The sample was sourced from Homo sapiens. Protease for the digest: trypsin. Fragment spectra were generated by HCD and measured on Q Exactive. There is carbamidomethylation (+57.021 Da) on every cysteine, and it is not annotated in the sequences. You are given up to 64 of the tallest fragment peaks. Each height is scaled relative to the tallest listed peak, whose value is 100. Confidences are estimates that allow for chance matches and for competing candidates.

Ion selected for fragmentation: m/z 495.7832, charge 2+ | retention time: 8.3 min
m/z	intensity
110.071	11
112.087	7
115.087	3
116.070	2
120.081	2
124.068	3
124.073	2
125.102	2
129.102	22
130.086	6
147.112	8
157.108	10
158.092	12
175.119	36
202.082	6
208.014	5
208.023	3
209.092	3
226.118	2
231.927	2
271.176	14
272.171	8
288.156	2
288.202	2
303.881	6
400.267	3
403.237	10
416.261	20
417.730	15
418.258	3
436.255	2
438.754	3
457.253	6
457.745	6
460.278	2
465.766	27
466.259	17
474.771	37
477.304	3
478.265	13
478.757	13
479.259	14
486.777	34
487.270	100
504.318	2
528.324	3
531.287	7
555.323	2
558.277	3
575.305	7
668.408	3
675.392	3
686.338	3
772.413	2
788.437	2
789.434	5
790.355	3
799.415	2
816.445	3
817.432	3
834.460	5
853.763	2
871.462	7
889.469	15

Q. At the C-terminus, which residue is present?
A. Arginine, written R.

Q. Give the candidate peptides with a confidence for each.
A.
#1 RFRDQIR | 99%

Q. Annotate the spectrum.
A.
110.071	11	?
112.087	7	imm R-NH3
115.087	3	?
116.070	2	?
120.081	2	imm F
124.068	3	?
124.073	2	?
125.102	2	?
129.102	22	?
130.086	6	?
147.112	8	?
157.108	10	y_1-H2O
158.092	12	y_1-NH3
175.119	36	y_1
202.082	6	?
208.014	5	?
208.023	3	?
209.092	3	?
226.118	2	?
231.927	2	?
271.176	14	y_2-NH3
272.171	8	?
288.156	2	b_4^2
288.202	2	y_2
303.881	6	?
400.267	3	?
403.237	10	?
416.261	20	y_3
417.730	15	y_6^2
418.258	3	?
436.255	2	?
438.754	3	?
457.253	6	?
457.745	6	?
460.278	2	b_3
465.766	27	?
466.259	17	?
474.771	37	?
477.304	3	?
478.265	13	?
478.757	13	?
479.259	14	?
486.777	34	precursor-H2O^2
487.270	100	precursor-NH3^2
504.318	2	?
528.324	3	?
531.287	7	y_4
555.323	2	?
558.277	3	b_4-NH3
575.305	7	b_4
668.408	3	?
675.392	3	?
686.338	3	b_5-NH3
772.413	2	?
788.437	2	?
789.434	5	?
790.355	3	?
799.415	2	b_6-NH3
816.445	3	b_6
817.432	3	y_6-NH3
834.460	5	y_6
853.763	2	?
871.462	7	?
889.469	15	?